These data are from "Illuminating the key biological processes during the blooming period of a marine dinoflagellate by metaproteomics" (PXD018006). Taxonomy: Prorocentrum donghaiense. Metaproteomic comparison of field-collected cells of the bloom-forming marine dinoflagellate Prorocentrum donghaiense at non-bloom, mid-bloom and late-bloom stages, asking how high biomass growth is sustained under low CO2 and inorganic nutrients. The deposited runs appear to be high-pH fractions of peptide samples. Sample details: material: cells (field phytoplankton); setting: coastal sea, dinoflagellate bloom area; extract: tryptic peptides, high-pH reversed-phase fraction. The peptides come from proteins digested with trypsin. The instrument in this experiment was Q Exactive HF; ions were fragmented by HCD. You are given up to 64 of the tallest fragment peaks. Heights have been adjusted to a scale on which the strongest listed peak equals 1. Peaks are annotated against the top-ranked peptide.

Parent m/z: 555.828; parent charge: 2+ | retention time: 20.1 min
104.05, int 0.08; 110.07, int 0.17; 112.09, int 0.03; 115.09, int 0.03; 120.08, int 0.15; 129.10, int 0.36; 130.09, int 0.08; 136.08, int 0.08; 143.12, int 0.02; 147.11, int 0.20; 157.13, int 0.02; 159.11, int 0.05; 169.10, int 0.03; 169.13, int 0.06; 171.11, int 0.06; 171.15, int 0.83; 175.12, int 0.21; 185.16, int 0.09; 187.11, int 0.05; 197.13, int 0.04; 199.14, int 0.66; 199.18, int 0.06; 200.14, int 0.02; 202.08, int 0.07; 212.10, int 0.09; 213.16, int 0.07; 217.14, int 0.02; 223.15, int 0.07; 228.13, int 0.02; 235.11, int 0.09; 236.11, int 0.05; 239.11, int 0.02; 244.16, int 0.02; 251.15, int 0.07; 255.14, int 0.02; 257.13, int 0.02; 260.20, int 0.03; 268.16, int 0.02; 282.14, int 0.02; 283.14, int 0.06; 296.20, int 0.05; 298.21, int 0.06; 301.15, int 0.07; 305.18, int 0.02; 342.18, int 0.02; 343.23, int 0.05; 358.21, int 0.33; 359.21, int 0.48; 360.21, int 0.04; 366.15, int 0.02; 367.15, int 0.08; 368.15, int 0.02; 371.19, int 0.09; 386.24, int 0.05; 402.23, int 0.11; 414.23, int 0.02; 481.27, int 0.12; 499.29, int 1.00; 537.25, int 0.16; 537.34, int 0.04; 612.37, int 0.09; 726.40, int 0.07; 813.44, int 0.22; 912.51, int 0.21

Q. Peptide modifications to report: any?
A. No modification to report.

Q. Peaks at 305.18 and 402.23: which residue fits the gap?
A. Gap: 97.05 | Match: proline (P) | Residue mass: 97.05

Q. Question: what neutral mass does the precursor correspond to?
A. Applying (m/z − 1.00728) × 2 yields 1109.641 Da.

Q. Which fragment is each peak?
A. 129.10: y1-H2O, 130.09: y1-NH3, 147.11: y1, 159.11: int. VS-CO, 169.10: int. VS-H2O, 171.15: a2, 187.11: int. VS, 199.14: b2, 202.08: int. SN, 228.13: int. NI, 282.14: int. PPS, 283.14: int. VSN-H2O, 298.21: b3, 301.15: int. VSN, 305.18: y3, 402.23: y4, 481.27: b5-H2O, 499.29: b5, 612.37: b6, 813.44: y8, 912.51: y9

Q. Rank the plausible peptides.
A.
- VVVSNIPPSAK [high]

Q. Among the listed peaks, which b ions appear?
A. b2, b3, b5 and b6.

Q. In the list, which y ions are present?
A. y1, y3, y4, y8 and y9.

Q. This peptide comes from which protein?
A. RRM domain-containing protein (PCOR1329_LOCUS39080, A0ABN9TH48, Prorocentrum cordatum), residues 77 to 87.

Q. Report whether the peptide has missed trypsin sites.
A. It has none.